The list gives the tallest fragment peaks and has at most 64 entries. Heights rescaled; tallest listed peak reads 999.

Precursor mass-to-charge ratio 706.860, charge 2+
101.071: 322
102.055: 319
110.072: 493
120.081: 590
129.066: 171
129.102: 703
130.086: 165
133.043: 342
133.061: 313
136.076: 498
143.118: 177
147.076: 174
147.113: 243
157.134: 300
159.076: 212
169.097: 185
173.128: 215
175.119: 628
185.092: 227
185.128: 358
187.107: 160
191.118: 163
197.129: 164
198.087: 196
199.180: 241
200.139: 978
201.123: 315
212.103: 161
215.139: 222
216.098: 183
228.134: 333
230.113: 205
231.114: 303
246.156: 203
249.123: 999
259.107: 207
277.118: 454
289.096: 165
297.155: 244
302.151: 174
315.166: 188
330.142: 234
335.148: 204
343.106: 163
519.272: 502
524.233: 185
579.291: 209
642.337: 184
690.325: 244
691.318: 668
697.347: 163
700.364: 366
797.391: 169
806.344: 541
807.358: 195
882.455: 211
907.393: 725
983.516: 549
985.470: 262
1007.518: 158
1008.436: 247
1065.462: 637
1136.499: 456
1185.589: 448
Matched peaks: imm E 102.055; imm H 110.072; y1 175.119; a2 200.139; b2 228.134; y2 246.156; b3-H2O 297.155; b3 315.166; y6 642.337; y9 985.470; y11 1185.589
Putative IDs:
1. [Carbamidomethyl]-GISIEDVSHTAAR | 0.45
Neutral mass: 1411.705 Da

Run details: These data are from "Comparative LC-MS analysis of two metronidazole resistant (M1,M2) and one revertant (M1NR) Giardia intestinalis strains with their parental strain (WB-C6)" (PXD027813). The sample material stems from Giardia lamblia ATCC 50803. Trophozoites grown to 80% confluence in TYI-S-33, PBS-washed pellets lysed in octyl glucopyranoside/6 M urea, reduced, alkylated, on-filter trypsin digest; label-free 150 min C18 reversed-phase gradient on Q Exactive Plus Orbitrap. Sample conditions: material: trophozoite cells; medium: TYI-S-33; strain: WB-C6; genotype: parental, metronidazole sensitive. Digest: trypsin. Instrument = Q Exactive Plus; fragmentation = HCD.